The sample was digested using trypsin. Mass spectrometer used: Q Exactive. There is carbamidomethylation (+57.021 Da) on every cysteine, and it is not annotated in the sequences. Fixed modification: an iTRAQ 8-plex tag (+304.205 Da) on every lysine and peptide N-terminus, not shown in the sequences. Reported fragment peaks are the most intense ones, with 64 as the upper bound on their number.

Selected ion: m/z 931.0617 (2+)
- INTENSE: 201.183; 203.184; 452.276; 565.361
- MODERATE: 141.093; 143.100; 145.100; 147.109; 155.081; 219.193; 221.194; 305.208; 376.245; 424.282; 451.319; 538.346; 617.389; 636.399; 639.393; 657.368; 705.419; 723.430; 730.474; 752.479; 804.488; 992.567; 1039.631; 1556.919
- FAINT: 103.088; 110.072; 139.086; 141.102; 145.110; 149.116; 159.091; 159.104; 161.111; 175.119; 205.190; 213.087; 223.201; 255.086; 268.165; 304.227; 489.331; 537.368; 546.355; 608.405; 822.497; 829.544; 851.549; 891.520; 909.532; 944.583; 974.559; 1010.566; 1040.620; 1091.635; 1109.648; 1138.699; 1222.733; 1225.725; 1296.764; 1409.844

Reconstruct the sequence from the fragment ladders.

With m/z 931.0617 and charge 2+, the precursor has a neutral mass of 1860.109 Da.

y ladder as read from the C-terminus, with water plus a proton (19.018) as the base:
y1 451.319: +432.301 = K(+304.21)
y2 538.346: +87.027 = S
y3 639.393: +101.047 = T
y4 752.479: +113.086 = L/I
y5 851.549: +99.070 = V
y7 1039.631: +188.082 = a gap, perhaps S + T
y8 1138.699: +99.068 = V
y9 1225.725: +87.026 = S
y10 1296.764: +71.039 = A
y11 1409.844: +113.080 = L/I
Last y ion to MH+: 451.27 = F with the terminal +304.21

b ladder, starting at 1.007 for a proton, read from the N-terminus:
b1 452.276: +451.269 = F with the terminal +304.21
b2 565.361: +113.085 = L/I
b3 636.399: +71.038 = A
b4 723.430: +87.031 = S
b5 822.497: +99.067 = V
b6 909.532: +87.035 = S
b7 1010.566: +101.034 = T
b8 1109.648: +99.082 = V
b9 1222.733: +113.085 = L/I
Subtracting water and the last b ion from MH+: 620.37 = an open gap

FLASVSTVLTSK, calculated mass 1860.118 Da, is the peptide that was matched. The masses do not tell L from I, so that choice is not read from the ladders.

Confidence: almost certain, 99%
Labelled peaks:
451.319: y1 +K
538.346: y2 +S
639.393: y3 +T
752.479: y4 +L
851.549: y5 +V
1039.631: y7 +ST
1138.699: y8 +V
1225.725: y9 +S
1296.764: y10 +A
1409.844: y11 +L
705.419: y11^2
452.276: b1 +F
565.361: b2 +L
636.399: b3 +A
723.430: b4 +S
822.497: b5 +V
909.532: b6 +S
1010.566: b7 +T
1109.648: b8 +V
1222.733: b9 +L
804.488: b5-H2O
891.520: b6-H2O
992.567: b7-H2O
1091.635: b8-H2O
424.282: a1
537.368: a2
608.405: a3
305.208: cleaved tag